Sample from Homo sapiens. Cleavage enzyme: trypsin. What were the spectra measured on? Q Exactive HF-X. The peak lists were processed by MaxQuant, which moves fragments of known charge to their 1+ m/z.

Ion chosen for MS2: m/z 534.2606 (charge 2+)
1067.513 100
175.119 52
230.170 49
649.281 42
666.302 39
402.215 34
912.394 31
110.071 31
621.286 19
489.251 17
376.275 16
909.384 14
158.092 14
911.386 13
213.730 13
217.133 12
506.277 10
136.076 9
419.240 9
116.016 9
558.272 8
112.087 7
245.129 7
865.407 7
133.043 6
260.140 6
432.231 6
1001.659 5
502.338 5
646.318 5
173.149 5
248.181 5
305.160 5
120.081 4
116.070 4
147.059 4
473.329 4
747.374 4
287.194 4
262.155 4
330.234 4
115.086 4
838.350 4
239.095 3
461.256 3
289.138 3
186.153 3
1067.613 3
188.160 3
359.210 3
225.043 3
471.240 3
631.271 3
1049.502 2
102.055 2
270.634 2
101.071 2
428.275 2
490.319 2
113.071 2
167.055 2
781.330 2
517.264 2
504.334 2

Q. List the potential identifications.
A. [+229.1629]-GDSC[+57.0215]PFR 90%

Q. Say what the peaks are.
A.
ion	m/z
immonium R-NH3	112.087
immonium F	120.081
immonium C(cam)	133.043
y1-NH3	158.092
y1	175.119
whole tag	230.170
b1	287.194
y2-NH3	305.160
b2	402.215
y3	419.240
a3	461.256
b3-H2O	471.240
b3	489.251
a4	621.286
b4-H2O	631.271
b4	649.281
y5	666.302
y6	781.330
prec	1067.513